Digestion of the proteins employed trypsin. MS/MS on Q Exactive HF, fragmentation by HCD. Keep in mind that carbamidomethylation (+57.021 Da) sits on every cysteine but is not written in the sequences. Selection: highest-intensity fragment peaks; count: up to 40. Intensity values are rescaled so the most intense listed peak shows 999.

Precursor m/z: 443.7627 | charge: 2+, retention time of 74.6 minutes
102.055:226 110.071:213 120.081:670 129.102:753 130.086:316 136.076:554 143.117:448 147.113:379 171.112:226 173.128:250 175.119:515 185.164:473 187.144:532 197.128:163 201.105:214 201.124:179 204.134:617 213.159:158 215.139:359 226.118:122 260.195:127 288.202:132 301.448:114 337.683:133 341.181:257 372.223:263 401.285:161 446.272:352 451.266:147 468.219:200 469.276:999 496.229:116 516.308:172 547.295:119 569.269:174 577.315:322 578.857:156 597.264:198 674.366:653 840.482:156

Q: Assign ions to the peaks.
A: 175.119 [y1] | 446.272 [y4] | 577.315 [y5] | 674.366 [y6] | 337.683 [y6(2+)] | 213.159 [b2] | 185.164 [a2]

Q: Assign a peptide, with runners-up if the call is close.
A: VLPMSIAR
Estimated probability: 95%

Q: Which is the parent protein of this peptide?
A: protein-tyrosine-phosphatase (PTPN12, A0A287BKD5), residues 649 to 656 (other genes whose proteins hold it: 5).